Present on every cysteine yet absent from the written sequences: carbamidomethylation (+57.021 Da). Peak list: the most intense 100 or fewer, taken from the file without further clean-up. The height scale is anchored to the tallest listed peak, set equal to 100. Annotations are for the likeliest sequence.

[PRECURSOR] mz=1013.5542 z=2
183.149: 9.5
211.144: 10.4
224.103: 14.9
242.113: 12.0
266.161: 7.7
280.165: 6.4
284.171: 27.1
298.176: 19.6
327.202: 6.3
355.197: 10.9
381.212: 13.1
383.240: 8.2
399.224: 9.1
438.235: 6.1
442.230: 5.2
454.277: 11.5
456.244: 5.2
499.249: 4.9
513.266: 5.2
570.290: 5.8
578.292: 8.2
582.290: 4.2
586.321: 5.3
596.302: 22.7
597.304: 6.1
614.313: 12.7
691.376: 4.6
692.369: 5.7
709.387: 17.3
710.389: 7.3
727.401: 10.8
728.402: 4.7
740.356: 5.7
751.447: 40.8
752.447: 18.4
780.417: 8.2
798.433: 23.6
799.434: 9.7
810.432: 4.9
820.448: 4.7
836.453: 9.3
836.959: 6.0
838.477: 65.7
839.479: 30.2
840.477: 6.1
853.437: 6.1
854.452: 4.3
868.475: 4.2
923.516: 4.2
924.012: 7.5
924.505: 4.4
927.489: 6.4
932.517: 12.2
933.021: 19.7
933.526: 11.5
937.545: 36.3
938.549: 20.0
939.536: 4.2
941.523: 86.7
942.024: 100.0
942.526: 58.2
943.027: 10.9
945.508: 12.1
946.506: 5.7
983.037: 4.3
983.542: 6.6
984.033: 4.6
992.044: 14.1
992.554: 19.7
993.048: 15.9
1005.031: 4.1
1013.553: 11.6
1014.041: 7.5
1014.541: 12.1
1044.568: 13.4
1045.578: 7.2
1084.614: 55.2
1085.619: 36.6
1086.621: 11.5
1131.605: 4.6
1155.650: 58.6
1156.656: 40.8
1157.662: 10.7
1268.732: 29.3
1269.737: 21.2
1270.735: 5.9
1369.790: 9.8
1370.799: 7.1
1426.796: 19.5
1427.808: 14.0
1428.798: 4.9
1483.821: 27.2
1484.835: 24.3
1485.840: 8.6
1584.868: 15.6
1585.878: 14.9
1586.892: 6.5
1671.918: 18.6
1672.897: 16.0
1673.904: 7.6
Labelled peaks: 284.171 (y2 +HK) | 383.240 (y3 +V) | 454.277 (y4 +A) | 751.447 (y7 +PSL) | 838.477 (y8 +S) | 937.545 (y9 +V) | 1084.614 (y10 +F) | 1155.650 (y11 +A) | 1268.732 (y12 +L) | 1369.790 (y13 +T) | 1426.796 (y14 +G) | 1483.821 (y15 +G) | 1584.868 (y16 +T) | 1671.918 (y17 +S) | 836.453 (y17++) | 941.523 (y19++ +PL) | 242.113 (b2 +[Carbamyl]-TP) | 355.197 (b3 +L) | 442.230 (b4 +S) | 266.161 (y2-H2O) | 932.517 (y19-H2O++) | 933.021 (y19-NH3++) | 224.103 (b2-H2O) | 582.290 (b6-H2O) | 740.356 (b8-H2O) | 853.437 (b9-H2O) | 327.202 (a3) | 1005.031 (precursor-NH3++) | 1013.553 (precursor++) | 183.149 (int. PL-CO) | 211.144 (int. PL) | 280.165 (int. PLS-H2O) | 298.176 (int. PLS) | 399.224 (int. PLST) | 456.244 (int. PLSTG) | 513.266 (int. PLSTGG) | 752.447 (y7 13C) | 836.959 (y17++ 13C) | 839.479 (y8 13C) | 840.477 (y8 13C2) | 933.526 (y19-NH3++ 13C) | 938.549 (y9 13C) | 942.024 (y19++ 13C) | 942.526 (y19++ 13C2) | 943.027 (y19++ 13C3) | 1085.619 (y10 13C) | 1086.621 (y10 13C2) | 1156.656 (y11 13C) | 1157.662 (y11 13C2) | 1269.737 (y12 13C) | 1270.735 (y12 13C2) | 1370.799 (y13 13C) | 1427.808 (y14 13C) | 1484.835 (y15 13C) | 1485.840 (y15 13C2) | 1585.878 (y16 13C) | 1586.892 (y16 13C2)
Suggested sequence: [Carbamyl]-TPLSTGGTLAFVSPSLAVHK (confidence 99%)
PTMs: carbamylation on the N-terminus | Formula: C91H148N24O28 | Monoisotopic mass: 2025.0895 Da | Cleavages seen: 16 of 19 | Protein match: Transcriptional repressor p66-alpha (GATAD2A, Q86YP4) | Protein positions: 586-605 | Taxon: Homo sapiens | Stretches of unproven order: P14-L16, H19-K20

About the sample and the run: Sample source (organism): Homo sapiens. Conditions of this sample: run type: fraction series; strain: HEK293; material: cells; fraction: 18. Digested with trypsin. Fragmentation method: HCD.